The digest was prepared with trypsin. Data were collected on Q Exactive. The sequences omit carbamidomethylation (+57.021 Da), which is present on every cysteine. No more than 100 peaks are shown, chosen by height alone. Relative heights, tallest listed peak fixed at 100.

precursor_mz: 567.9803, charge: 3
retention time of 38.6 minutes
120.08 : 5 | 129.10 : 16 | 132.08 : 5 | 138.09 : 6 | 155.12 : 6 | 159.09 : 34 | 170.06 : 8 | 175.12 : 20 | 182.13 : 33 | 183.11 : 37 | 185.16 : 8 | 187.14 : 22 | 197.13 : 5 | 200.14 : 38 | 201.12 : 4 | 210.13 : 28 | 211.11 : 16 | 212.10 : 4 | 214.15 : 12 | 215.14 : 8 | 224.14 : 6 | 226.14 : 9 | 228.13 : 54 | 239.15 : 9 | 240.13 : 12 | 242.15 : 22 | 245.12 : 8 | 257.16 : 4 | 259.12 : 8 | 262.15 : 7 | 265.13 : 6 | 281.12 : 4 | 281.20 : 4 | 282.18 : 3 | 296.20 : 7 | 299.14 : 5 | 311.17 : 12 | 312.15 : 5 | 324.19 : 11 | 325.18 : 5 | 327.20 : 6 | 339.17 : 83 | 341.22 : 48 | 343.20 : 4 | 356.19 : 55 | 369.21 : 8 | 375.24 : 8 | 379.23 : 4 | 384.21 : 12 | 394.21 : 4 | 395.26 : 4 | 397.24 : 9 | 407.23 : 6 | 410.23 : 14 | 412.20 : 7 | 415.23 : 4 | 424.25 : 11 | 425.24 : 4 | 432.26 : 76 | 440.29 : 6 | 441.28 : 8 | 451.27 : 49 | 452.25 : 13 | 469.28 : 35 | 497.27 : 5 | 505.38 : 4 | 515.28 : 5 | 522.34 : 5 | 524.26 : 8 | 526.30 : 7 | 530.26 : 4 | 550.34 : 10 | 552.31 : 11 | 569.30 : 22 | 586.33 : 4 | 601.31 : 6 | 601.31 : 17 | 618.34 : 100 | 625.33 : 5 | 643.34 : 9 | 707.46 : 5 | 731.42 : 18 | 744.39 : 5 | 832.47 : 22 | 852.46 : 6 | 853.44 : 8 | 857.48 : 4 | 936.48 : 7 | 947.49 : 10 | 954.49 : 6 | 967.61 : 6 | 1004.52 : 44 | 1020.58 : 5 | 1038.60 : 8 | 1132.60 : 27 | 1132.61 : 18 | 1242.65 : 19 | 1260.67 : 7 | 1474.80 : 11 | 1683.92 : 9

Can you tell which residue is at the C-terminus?
That is arginine (R).

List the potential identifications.
QVTIQKGDTLWGLSR 0.99

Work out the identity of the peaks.
159.09 -> imm W; 175.12 -> y1; 183.11 -> int VT-18; 187.14 -> int TI-28; 197.13 -> int TI-18; 200.14 -> a2; 201.12 -> int VT; 210.13 -> b2-18; 211.11 -> b2-17; 214.15 -> int IQ-28; 215.14 -> int TI; 228.13 -> b2; 242.15 -> int IQ; 245.12 -> y2-17; 257.16 -> int QK; 262.15 -> y2; 311.17 -> b3-18; 312.15 -> b3-17; 325.18 -> int TIQ-18; 343.20 -> int TIQ; 375.24 -> y3; 415.23 -> y4-17; 424.25 -> b4-18; 425.24 -> b4-17; 432.26 -> y4; 552.31 -> b5-18; 601.31 -> y5-17; 618.34 -> y5; 731.42 -> y6; 832.47 -> y7; 852.46 -> b8-18; 853.44 -> b8-17; 947.49 -> y8; 954.49 -> b9-17; 1004.52 -> y9; 1132.61 -> y10; 1242.65 -> y11-18; 1260.67 -> y11; 1474.80 -> y13